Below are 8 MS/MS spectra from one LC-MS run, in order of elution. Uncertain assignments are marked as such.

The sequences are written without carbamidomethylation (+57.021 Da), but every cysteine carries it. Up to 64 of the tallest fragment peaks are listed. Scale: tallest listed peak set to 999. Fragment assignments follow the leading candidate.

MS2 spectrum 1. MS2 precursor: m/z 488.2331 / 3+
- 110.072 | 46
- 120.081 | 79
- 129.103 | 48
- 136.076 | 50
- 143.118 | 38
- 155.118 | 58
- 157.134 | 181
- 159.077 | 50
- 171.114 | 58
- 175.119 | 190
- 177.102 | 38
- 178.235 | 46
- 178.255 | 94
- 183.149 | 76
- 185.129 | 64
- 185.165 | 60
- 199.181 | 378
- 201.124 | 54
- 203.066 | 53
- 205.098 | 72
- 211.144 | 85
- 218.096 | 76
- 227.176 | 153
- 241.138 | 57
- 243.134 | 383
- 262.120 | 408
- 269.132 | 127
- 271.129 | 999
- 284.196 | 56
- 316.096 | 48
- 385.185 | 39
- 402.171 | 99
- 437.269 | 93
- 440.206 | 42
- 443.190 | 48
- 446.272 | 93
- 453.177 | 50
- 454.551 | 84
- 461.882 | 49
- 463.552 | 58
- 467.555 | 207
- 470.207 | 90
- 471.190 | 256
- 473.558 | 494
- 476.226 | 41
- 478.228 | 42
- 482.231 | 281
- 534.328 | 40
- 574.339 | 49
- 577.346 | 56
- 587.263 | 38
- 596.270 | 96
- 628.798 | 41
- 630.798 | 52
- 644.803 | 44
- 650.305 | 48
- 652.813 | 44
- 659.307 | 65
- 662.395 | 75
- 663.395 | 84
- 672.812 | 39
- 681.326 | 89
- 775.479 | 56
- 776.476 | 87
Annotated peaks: no assignments
Interpretation: not identified

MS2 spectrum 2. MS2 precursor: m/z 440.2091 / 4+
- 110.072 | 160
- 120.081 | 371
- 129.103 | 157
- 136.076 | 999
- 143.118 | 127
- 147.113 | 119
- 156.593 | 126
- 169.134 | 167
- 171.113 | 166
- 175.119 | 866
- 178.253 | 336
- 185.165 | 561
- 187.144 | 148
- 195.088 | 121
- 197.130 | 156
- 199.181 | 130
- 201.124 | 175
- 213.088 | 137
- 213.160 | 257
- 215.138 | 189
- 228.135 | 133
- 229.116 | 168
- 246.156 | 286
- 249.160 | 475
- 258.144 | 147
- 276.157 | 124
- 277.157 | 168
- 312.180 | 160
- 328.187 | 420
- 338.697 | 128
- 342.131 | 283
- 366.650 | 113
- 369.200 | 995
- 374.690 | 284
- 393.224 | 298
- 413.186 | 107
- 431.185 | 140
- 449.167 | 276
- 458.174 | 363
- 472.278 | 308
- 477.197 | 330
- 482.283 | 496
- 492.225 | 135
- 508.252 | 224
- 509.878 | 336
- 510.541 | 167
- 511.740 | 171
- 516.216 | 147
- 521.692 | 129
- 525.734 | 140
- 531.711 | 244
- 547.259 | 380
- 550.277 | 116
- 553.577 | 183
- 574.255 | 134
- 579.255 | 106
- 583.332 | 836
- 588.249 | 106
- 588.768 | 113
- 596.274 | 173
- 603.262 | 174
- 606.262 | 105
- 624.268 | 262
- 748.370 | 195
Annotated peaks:
175.12: y1+
246.16: y2+
393.22: y3+
508.25: y4+
213.16: b2+
185.17: a2+
120.08: immonium F
Interpretation: VLELANPSM(+15.99)GAEDFAR plus a sodium ion in place of a proton (+21.982 Da), site not determined - possible

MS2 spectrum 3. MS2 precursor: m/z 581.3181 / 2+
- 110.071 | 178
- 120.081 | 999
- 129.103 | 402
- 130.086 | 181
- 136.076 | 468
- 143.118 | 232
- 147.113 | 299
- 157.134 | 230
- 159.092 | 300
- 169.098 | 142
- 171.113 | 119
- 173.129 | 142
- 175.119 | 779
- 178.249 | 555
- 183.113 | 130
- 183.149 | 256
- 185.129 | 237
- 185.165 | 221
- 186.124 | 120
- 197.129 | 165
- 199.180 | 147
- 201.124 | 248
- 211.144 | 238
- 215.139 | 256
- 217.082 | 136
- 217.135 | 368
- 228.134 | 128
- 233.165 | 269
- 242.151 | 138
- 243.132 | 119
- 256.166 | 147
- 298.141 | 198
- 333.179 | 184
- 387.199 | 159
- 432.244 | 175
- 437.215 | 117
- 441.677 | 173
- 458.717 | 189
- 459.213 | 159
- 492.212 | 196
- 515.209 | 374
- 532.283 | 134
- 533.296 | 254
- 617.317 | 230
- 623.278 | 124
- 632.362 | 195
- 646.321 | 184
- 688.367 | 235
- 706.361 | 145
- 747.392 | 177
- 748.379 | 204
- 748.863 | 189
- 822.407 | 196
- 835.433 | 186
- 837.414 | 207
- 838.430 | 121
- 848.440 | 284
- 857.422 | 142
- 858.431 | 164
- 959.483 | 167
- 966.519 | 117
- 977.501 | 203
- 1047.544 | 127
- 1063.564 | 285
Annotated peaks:
175.12: y1+
688.37: y6+
835.43: y7+
977.50: y9+
185.13: b2+
256.17: b3+
646.32: b7+
157.13: a2+
120.08: immonium F
Interpretation: ALAAFN(+0.98)GILDR - probable
Modifications: deamidation on N6
Theoretical neutral mass: 1160.6190 Da
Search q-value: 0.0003

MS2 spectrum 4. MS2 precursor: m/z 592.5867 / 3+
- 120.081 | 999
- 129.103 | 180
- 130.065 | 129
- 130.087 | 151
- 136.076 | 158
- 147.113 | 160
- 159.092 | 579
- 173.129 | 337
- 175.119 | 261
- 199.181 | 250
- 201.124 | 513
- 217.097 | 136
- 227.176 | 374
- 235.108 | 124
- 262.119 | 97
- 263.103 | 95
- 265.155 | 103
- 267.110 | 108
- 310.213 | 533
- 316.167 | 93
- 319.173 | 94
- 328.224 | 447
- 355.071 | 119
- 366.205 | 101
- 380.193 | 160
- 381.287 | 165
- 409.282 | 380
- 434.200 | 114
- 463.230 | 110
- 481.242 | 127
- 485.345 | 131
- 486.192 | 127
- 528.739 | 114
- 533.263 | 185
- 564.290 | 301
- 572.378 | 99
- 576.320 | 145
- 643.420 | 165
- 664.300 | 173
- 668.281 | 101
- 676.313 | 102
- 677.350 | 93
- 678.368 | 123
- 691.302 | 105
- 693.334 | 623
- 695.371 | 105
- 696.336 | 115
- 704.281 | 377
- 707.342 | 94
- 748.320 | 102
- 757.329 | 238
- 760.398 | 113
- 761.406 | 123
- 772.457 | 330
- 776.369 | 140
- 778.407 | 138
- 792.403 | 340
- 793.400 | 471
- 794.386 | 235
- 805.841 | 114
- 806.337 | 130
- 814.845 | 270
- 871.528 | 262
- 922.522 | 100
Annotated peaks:
147.11: y1+
533.26: y5+
664.30: y6+
757.33: y14++
814.85: y15++
263.10: b2+
129.10: y1-H2O+
130.09: y1-NH3+
201.12: y2-NH3+
380.19: y7-H2O++
691.30: y13-NH3++
748.32: y14-H2O++
805.84: y15-H2O++
806.34: y15-NH3++
235.11: a2+
120.08: immonium F
Interpretation: FDDQVDAGLIMDEAAK with a calcium ion in place of two protons (+37.947 Da) (unlocalised) - possible

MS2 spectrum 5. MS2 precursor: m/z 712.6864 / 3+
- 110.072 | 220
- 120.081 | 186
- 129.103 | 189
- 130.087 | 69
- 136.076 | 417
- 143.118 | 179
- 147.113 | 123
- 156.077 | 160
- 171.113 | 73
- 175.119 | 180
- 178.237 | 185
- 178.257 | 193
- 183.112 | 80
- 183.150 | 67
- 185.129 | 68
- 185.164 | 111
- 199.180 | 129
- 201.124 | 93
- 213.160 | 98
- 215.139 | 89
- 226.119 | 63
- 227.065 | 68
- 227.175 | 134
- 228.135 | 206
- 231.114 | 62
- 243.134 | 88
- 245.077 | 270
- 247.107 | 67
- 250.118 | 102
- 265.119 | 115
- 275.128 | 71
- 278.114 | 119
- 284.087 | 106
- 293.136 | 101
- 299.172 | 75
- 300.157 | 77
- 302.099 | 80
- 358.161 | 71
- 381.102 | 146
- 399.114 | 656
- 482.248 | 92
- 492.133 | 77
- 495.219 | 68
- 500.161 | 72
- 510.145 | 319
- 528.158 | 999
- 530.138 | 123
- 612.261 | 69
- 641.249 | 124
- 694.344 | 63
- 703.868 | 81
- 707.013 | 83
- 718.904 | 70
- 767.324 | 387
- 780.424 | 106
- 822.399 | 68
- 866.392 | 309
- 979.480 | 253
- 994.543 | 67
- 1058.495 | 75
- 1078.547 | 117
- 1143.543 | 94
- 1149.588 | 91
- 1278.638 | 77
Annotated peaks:
156.08: y1+
293.14: y2+
495.22: y4+
767.32: y7+
866.39: y8+
979.48: y9+
1078.55: y10+
1149.59: y11+
1278.64: y12+
228.14: b3+
299.17: b4+
1058.50: b11+
275.13: y2-H2O+
707.01: parent-NH3+++
300.16: internal-EAV
358.16: internal-DIE
110.07: immonium H
Interpretation: AGVATTDIEEAVIVGNTAMHH - confident
Modifications: none
Theoretical neutral mass: 2135.0317 Da
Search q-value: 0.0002
Peptide ends: one end was not made by the enzyme

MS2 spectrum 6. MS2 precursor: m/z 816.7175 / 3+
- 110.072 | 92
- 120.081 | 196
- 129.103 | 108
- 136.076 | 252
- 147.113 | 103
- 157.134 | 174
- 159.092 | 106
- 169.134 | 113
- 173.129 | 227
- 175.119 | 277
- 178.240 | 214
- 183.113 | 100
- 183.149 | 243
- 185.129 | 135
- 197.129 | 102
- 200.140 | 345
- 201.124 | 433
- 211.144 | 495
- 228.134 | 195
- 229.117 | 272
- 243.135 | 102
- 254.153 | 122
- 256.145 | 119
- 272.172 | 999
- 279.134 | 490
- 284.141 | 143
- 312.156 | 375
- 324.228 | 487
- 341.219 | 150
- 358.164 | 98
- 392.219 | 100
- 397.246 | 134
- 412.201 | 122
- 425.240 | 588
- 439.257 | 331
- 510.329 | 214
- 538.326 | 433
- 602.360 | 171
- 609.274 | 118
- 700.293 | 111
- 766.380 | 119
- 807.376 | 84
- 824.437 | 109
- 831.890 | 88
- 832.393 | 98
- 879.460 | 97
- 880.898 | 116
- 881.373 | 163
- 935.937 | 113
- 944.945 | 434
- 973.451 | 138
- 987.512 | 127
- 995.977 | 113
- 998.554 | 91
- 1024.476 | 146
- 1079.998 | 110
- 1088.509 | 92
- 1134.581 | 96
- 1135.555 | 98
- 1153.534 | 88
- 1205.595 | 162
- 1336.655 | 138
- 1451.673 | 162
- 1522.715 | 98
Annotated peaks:
147.11: y1+
766.38: y8+
879.46: y9+
944.95: y19++
229.12: b2+
358.16: b3+
129.10: y1-H2O+
935.94: y19-H2O++
201.12: a2+
120.08: immonium F
Interpretation: VEETTPESFAGVNVALFAGGEASK + a potassium ion in place of a proton (+37.956 Da) (site open) - possible

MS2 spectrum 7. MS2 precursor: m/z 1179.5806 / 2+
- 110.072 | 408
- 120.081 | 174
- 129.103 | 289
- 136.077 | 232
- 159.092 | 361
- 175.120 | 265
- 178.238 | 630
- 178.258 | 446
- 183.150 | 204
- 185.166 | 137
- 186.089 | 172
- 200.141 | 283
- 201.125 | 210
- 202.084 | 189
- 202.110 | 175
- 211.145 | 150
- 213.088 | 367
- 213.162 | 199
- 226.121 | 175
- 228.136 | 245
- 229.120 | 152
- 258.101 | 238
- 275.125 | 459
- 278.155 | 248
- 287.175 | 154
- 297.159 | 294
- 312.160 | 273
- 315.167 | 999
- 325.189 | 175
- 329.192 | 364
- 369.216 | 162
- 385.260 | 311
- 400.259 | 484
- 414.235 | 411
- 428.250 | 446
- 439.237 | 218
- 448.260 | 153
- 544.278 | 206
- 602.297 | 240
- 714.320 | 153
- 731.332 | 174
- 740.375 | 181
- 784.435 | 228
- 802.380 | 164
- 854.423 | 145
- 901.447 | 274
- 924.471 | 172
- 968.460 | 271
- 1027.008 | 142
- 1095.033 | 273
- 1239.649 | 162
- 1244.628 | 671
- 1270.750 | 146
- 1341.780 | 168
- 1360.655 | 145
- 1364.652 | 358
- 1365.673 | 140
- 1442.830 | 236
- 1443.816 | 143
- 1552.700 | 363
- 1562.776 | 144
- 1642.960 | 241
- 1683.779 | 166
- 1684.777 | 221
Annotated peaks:
278.16: y2+
448.26: y4+
740.38: y6+
854.42: y7+
968.46: y8+
1364.65: y12+
1552.70: y14+
1683.78: y15+
201.13: b2+
315.17: b3+
428.25: b4+
129.10: y1-H2O+
297.16: b3-H2O+
287.18: a3+
400.26: a4+
325.19: internal-PLN
414.24: internal-SNIV
602.30: internal-PLNNY
120.08: immonium F
136.08: immonium Y
1684.78: y15+ iso1
Interpretation: ISNIVFMGMGEPLNNYEAVMK via the M+1 peak - probable
Modifications: none
Theoretical neutral mass: 2356.1265 Da
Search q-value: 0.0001

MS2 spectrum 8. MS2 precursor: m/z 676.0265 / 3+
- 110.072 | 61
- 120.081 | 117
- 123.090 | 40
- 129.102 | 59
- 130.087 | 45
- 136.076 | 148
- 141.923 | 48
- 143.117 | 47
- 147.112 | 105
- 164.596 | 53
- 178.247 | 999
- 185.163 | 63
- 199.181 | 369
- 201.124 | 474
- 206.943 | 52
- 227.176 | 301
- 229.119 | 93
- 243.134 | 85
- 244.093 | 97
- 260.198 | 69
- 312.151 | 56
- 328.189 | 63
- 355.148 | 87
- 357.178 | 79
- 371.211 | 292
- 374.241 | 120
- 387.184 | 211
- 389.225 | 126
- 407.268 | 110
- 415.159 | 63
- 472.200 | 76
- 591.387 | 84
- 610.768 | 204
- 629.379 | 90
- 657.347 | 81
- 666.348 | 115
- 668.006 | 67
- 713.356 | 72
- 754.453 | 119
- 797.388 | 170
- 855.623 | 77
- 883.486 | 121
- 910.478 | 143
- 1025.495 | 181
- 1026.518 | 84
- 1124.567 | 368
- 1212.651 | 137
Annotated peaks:
147.11: y1+
260.20: y2+
407.27: y3+
591.39: y5+
754.45: y6+
883.49: y7+
1212.65: y10+
229.12: b2+
472.20: b5+
713.36: b7+
129.10: y1-H2O+
130.09: y1-NH3+
1124.57: b11-NH3+
201.12: a2+
244.09: internal-GGE
357.18: internal-IGGE
120.08: immonium F
136.08: immonium Y
Interpretation: DIGGEIQVTDLEYAIFLK via the M+2 peak - confident
Modifications: none
Theoretical neutral mass: 2023.0514 Da
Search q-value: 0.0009

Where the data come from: The specimen is from Moorella thermoacetica ATCC 39073. Sample conditions: strain: ATCC 39073. The protease used was trypsin. For these measurements the instrument was Orbitrap Fusion Lumos and fragmentation was done by HCD.